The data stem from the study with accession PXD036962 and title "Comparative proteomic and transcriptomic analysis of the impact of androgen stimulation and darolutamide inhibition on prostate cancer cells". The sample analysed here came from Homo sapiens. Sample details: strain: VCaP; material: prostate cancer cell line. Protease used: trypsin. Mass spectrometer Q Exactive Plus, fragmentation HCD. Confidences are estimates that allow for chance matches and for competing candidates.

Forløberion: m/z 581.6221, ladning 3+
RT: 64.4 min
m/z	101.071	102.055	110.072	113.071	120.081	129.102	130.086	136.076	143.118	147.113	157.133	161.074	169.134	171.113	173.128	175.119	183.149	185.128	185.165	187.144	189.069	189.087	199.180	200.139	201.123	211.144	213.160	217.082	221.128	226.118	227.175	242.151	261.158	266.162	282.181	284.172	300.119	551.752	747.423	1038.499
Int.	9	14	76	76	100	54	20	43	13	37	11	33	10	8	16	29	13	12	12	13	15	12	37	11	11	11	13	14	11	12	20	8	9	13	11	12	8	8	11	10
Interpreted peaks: 147.11 = y1 +K, 284.17 = y2 +H, 747.42 = y6, 189.07 = b2 +GM, 129.10 = y1-H2O, 130.09 = y1-NH3, 266.16 = y2-H2O, 161.07 = a2, 102.06 = imm E, 110.07 = imm H, 120.08 = imm F
Top hit: GMSETFETLHNLVHK
Chance of being right: 90%
Mods: none
Formula: C76H119N21O24S
Monoisotopic mass: 1741.8458 Da
Error: -0.7 ppm
Intensity explained: 45%
Backbone bonds with an ion: 4 of 14
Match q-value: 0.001
Source protein: Protein canopy homolog 3 (CNPY3, Q9BT09)
Protein positions: 125-139